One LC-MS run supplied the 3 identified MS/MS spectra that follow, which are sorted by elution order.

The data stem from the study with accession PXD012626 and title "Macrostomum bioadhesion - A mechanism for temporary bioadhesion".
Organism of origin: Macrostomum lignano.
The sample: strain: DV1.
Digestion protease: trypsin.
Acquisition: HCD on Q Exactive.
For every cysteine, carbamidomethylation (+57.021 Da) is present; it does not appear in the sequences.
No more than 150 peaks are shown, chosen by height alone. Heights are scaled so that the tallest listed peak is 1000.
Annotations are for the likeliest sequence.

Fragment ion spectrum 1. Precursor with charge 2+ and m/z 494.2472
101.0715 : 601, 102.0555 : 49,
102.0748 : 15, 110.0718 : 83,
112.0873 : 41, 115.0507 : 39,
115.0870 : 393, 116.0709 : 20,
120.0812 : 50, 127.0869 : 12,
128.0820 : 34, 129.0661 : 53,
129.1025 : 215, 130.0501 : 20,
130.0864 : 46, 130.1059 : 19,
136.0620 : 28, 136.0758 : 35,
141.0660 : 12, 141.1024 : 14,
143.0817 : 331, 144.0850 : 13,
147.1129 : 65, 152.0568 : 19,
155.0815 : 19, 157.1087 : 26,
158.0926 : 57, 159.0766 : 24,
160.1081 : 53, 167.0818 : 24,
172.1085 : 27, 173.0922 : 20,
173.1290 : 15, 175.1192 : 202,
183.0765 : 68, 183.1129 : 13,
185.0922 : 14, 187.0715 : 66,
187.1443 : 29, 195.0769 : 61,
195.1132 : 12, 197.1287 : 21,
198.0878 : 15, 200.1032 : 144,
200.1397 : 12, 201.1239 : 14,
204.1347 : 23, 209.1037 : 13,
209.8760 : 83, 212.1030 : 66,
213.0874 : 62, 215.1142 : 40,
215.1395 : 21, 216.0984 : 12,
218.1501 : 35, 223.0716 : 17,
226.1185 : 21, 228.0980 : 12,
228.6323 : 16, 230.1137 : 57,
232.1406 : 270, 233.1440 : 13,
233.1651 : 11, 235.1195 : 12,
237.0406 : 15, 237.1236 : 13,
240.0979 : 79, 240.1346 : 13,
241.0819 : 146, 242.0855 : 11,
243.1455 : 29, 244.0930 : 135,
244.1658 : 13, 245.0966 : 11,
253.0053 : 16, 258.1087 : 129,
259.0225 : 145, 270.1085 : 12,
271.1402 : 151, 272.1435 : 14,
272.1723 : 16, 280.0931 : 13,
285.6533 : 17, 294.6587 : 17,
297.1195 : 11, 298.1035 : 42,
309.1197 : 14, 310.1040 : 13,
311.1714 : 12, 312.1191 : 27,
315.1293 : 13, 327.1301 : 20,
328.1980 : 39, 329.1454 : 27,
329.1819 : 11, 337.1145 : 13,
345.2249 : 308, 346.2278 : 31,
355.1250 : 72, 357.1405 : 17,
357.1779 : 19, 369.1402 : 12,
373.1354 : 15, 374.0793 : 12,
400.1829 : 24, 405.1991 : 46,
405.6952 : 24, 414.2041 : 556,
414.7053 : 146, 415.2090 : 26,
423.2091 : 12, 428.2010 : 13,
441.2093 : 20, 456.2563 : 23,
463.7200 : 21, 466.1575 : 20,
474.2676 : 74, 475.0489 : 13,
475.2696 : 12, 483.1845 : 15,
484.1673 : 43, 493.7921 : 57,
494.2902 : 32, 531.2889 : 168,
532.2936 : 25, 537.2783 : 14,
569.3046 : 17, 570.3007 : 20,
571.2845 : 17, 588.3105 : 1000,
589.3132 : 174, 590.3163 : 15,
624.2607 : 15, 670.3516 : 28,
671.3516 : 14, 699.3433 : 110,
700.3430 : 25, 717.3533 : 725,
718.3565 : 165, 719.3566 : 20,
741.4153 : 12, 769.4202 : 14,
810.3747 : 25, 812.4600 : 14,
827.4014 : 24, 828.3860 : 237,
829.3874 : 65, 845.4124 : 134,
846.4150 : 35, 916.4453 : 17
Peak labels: 101.0715 = immonium Q, 102.0555 = immonium E, 102.0748 = immonium Q+i, 112.0873 = immonium R-NH3, 115.0507 = internal GG, 115.0870 = a2, 143.0817 = b2, 144.0850 = b2+i, 157.1087 = y1-H2O, 158.0926 = y1-NH3, 159.0766 = internal EG-CO, 172.1085 = internal AQ-CO, 175.1192 = y1, 187.0715 = internal EG, 200.1032 = internal AQ, 215.1142 = y2-NH3, 230.1137 = internal QE-CO, 232.1406 = y2, 233.1440 = y2+i, 240.0979 = internal QE-H2O, 243.1455 = a3, 244.0930 = internal EGG, 245.0966 = internal EGG+i, 258.1087 = internal QE, 271.1402 = b3, 272.1435 = b3+i, 285.6533 = y6-H2O^2, 294.6587 = y6^2, 297.1195 = internal QEG-H2O, 315.1293 = internal QEG, 328.1980 = y3-NH3, 329.1454 = internal AQE, 345.2249 = y3, 346.2278 = y3+i, 357.1779 = internal GGEL, 373.1354 = internal EGGE, 400.1829 = b4, 414.2041 = y8-H2O^2, 414.7053 = y8-H2O^2+i, 415.2090 = y8-H2O^2+2i, 423.2091 = y8^2, 456.2563 = y4-H2O, 474.2676 = y4, 475.2696 = y4+i, 531.2889 = y5, 532.2936 = y5+i, 570.3007 = y6-H2O, 571.2845 = y6-NH3, 588.3105 = y6, 589.3132 = y6+i, 590.3163 = y6+2i, 699.3433 = y7-H2O, 700.3430 = y7-H2O+i, 717.3533 = y7, 718.3565 = y7+i, 719.3566 = y7+2i, 827.4014 = y8-H2O, 828.3860 = y8-NH3, 829.3874 = y8-NH3+i, 845.4124 = y8, 846.4150 = y8+i, 916.4453 = y9
Peptide candidates:
1. AAQEGGELGR (confidence 0.99)
Mass error: +1.7 ppm; Neutral mass: 986.480 Da

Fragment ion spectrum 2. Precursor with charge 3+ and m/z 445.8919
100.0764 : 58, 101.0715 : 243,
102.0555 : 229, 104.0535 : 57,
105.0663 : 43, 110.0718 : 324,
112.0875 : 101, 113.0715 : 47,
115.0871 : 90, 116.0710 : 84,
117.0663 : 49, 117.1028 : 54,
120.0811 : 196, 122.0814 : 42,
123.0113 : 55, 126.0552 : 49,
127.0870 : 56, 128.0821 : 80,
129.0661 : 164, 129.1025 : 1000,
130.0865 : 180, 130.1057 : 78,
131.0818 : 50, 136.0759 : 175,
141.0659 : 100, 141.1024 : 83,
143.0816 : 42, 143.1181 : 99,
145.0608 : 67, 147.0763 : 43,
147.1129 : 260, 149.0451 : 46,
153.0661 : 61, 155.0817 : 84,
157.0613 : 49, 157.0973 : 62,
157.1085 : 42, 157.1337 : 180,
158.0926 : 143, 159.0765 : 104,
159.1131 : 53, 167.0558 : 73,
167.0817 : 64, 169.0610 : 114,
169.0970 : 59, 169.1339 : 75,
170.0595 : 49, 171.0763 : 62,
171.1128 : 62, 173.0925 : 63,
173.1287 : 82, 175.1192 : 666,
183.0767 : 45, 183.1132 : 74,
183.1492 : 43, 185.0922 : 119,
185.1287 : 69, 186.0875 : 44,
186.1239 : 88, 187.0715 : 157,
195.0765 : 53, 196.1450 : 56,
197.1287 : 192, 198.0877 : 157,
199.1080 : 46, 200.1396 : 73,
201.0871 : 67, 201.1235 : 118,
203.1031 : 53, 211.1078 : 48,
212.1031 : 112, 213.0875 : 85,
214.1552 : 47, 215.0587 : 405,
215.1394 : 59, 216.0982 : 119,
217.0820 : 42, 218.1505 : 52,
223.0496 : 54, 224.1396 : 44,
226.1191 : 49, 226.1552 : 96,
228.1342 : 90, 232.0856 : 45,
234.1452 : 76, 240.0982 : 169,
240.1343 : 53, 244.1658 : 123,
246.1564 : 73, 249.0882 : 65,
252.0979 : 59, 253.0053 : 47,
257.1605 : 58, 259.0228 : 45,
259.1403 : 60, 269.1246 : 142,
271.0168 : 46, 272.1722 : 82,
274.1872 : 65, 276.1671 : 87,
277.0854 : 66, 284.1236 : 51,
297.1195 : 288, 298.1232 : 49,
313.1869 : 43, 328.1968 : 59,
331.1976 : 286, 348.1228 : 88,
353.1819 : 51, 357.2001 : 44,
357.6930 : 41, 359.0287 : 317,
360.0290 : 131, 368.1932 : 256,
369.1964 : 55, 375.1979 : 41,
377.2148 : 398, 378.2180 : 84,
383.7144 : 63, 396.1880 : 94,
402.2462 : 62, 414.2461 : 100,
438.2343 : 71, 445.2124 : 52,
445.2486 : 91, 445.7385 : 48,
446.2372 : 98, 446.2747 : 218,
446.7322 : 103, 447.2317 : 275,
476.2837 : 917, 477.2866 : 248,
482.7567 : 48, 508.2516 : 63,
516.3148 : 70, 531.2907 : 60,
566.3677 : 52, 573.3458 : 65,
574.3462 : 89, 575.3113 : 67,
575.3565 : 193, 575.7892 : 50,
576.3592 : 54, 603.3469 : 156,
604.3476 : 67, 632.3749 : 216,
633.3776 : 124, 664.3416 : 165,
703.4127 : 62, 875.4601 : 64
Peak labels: 101.0715 = immonium Q, 102.0555 = immonium E, 104.0535 = immonium M, 129.1025 = y1-H2O, 130.0865 = y1-NH3, 130.1057 = y1-H2O+i, 147.1129 = y1, 157.0973 = y3-H2O^2, 213.0875 = b2-CH4SO, 234.1452 = y2, 249.0882 = a2, 277.0854 = b2, 284.1236 = b3-CH4SO, 313.1869 = y3-H2O, 331.1976 = y3, 348.1228 = b3, 357.2001 = y7-H2O^2, 357.6930 = y7-NH3^2, 438.2343 = y9^2, 516.3148 = y5, 603.3469 = y6, 604.3476 = y6+i, 875.4601 = y9
Peptide candidates:
1. M[Oxidation]EALGSQSGKPSK (confidence 0.90)
Mass error: +2.9 ppm; Neutral mass: 1334.654 Da

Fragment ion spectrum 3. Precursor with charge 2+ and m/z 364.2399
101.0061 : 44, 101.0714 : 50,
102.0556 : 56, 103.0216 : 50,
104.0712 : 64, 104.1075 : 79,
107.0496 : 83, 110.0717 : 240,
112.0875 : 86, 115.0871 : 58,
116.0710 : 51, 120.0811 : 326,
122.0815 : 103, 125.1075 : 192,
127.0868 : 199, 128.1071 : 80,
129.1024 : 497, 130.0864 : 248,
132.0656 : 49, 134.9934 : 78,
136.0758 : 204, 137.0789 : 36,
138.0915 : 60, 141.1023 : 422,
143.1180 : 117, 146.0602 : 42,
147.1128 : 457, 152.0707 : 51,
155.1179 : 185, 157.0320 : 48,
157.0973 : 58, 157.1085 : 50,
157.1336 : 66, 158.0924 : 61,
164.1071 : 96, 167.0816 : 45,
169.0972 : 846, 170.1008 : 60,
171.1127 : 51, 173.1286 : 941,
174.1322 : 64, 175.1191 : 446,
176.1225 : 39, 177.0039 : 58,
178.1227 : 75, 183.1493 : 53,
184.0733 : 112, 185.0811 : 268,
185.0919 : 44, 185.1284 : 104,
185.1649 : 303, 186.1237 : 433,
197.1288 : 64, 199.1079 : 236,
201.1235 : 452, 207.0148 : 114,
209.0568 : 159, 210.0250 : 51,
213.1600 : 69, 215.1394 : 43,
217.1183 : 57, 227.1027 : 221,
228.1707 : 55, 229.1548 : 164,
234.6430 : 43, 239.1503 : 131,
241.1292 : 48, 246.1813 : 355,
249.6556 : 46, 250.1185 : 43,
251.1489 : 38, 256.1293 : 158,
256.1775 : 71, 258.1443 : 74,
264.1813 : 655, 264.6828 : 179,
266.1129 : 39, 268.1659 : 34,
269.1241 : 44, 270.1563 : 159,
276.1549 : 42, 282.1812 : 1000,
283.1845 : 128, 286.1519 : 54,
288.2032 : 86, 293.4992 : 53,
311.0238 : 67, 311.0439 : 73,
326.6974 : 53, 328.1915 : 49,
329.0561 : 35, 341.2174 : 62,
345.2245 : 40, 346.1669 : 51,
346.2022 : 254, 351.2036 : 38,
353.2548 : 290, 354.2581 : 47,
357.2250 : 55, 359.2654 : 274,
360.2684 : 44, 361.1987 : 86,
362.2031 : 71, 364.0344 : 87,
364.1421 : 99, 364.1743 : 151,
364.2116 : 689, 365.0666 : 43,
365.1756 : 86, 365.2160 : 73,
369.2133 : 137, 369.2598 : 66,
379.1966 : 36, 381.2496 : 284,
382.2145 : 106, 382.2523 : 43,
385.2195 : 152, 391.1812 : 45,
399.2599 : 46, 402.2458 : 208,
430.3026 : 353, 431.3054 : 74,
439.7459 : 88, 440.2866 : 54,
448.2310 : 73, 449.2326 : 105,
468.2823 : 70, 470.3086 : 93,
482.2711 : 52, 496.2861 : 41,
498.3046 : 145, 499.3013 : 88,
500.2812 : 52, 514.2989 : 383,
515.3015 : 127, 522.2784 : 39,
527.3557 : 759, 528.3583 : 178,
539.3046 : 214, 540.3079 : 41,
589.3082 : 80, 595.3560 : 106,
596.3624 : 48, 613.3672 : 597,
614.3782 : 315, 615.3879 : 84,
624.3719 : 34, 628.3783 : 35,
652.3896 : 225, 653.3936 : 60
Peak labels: 129.1024 = y1-H2O, 130.0864 = y1-NH3, 147.1128 = y1, 173.1286 = a2, 174.1322 = a2+i, 201.1235 = b2, 228.1707 = y2-H2O, 229.1548 = y2-NH3, 246.1813 = y2, 256.1293 = internal SPA, 264.1813 = y5^2, 264.6828 = y5^2+i, 282.1812 = internal PAL, 283.1845 = internal PAL+i, 341.2174 = a4, 351.2036 = b4-H2O, 359.2654 = y3, 360.2684 = y3+i, 369.2133 = b4, 381.2496 = internal PALV, 382.2523 = internal PALV+i, 430.3026 = y4, 431.3054 = y4+i, 527.3557 = y5, 528.3583 = y5+i
Peptide candidates:
1. LSPALVK (confidence 0.99)
Mass error: +1.7 ppm; Neutral mass: 726.465 Da